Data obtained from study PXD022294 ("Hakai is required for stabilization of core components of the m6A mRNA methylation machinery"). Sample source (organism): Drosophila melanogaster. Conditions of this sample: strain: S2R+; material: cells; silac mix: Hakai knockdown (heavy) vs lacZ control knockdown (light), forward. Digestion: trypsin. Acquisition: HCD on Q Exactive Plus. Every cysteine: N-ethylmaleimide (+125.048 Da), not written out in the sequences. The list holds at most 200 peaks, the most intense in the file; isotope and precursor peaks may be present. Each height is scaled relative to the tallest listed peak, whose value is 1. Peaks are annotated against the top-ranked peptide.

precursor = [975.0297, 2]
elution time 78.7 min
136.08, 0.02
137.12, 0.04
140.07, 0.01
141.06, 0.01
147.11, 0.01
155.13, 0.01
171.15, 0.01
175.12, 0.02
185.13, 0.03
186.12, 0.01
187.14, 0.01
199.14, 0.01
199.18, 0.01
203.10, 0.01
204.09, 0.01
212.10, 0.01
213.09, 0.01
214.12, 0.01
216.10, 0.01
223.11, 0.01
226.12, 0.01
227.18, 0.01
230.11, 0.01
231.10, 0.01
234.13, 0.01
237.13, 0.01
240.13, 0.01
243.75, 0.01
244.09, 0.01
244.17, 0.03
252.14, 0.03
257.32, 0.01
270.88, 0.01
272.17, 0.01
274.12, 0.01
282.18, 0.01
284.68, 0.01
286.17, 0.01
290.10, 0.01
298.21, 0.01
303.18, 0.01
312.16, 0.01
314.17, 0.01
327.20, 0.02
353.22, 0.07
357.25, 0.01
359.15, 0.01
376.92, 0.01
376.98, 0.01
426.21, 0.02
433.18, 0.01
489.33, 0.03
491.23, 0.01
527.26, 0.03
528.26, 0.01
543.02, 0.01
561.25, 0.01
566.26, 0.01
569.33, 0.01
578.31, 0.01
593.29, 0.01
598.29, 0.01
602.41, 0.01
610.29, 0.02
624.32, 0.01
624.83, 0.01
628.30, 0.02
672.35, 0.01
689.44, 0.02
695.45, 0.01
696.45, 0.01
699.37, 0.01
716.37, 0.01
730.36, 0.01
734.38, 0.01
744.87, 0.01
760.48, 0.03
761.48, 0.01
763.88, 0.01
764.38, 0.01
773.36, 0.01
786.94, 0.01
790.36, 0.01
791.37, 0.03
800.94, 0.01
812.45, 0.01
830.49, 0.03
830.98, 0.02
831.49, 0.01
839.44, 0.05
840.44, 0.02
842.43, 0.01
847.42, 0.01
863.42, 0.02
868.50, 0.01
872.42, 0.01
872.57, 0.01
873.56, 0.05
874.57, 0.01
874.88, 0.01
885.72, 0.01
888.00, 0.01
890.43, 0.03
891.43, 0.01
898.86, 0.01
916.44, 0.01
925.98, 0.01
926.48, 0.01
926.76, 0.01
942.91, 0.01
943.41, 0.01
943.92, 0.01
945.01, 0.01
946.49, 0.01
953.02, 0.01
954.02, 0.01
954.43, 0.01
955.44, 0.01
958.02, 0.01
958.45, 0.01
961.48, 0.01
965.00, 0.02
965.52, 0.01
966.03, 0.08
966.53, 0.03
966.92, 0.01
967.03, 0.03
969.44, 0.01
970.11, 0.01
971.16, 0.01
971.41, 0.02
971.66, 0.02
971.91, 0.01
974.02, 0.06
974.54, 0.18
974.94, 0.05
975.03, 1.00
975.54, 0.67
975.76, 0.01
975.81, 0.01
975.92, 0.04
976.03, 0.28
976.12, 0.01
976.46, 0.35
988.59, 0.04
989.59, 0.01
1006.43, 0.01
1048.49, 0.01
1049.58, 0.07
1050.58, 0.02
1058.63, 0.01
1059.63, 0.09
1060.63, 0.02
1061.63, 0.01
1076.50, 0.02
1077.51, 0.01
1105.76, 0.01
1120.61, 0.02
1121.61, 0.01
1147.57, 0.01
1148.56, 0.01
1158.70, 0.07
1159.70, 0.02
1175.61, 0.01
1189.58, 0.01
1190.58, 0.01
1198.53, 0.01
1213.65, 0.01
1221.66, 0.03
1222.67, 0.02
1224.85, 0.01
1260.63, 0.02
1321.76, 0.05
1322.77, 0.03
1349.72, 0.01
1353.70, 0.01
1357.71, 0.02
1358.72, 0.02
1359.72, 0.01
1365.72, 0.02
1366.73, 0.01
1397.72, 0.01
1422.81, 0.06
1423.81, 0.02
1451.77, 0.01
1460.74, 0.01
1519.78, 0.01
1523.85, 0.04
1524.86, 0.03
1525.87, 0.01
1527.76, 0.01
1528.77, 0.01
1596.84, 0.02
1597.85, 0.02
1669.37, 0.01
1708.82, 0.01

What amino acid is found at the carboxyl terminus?
It is arginine (R).

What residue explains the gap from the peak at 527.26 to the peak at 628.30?
The match is threonine (T): gap 101.04, residue mass 101.05.

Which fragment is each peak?
185.13 [y1 +R(+10)], 353.22 [y3 +PA], 489.33 [y4 +K(+8)], 602.41 [y5 +L], 689.44 [y6 +S], 760.48 [y7 +A], 873.56 [y8 +L], 988.59 [y9 +D], 1059.63 [y10 +A], 1158.70 [y11 +V], 1321.76 [y12 +Y], 1422.81 [y13 +T], 1523.85 [y14 +T], 830.49 [y15++ +K(+8)], 888.00 [y16++ +D], 290.10 [b3 +SSD], 426.21 [b4 +K(+8)], 527.26 [b5 +T], 628.30 [b6 +T], 791.37 [b7 +Y], 890.43 [b8 +V], 961.48 [b9 +A], 1076.50 [b10 +D], 1189.58 [b11 +L], 1260.63 [b12 +A], 1460.74 [b14 +SL], 1596.84 [b15 +K(+8)], 610.29 [b6-H2O], 773.36 [b7-H2O], 872.42 [b8-H2O], 966.03 [prec-H2O++], 975.03 [prec++], 203.10 [int(TT)], 252.14 [int(DK(+8))], 136.08 [immonium Y], 528.26 [b5 isotope], 761.48 [y7 isotope], 830.98 [y15++ isotope], 874.57 [y8 isotope], 891.43 [b8 isotope], 966.53 [prec-H2O++ isotope], 967.03 [prec-H2O++ 2nd isotope], 975.54 [prec++ isotope], 989.59 [y9 isotope], 1060.63 [y10 isotope], 1061.63 [y10 2nd isotope], 1077.51 [b10 isotope], 1159.70 [y11 isotope], 1190.58 [b11 isotope], 1322.77 [y12 isotope], 1423.81 [y13 isotope], 1524.86 [y14 isotope], 1525.87 [y14 2nd isotope], 1597.85 [b15 isotope]

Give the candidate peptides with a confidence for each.
#1 SSDK(+8)TTYVADLASLK(+8)PAR(+10) [0.99]